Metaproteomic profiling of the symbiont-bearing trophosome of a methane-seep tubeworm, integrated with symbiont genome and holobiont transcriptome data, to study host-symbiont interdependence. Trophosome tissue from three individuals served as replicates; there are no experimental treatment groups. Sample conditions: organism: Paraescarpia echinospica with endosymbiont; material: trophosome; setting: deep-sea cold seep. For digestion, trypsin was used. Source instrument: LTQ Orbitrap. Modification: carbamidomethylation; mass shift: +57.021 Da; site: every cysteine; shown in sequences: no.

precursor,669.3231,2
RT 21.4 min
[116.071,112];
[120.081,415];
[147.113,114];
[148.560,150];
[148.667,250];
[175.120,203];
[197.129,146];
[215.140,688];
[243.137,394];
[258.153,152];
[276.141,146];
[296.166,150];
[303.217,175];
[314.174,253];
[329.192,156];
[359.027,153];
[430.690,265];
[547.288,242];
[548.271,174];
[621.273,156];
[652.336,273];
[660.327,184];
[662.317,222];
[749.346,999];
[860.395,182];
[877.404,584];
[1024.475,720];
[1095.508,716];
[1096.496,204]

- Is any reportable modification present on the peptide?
  No reportable modification.

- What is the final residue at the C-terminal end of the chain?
  K (lysine).

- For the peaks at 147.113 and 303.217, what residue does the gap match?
  The spacing of 156.104 matches arginine (R), whose residue mass is 156.101.

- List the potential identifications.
  1. ELAFQSDEDRK (99%)

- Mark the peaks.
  {"147.113": "y1 +K", "303.217": "y2 +R", "547.288": "y4 +ED", "662.317": "y5 +D", "749.346": "y6 +S", "877.404": "y7 +Q", "1024.475": "y8 +F", "1095.508": "y9 +A", "548.271": "y9++", "243.137": "b2 +EL", "314.174": "b3 +A", "860.395": "y7-NH3", "430.690": "y7-NH3++", "296.166": "b3-H2O", "215.140": "a2", "660.327": "prec-H2O++", "120.081": "imm. F"}

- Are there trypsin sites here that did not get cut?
  The count is 1, after R10.

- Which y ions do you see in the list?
  y1, y2, y4, y5, y6, y7, y8 and y9.

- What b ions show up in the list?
  b2 and b3.

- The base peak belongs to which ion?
  The ion y6 accounts for m/z 749.346: the last 6 residues (SDEDRK), charge 1+.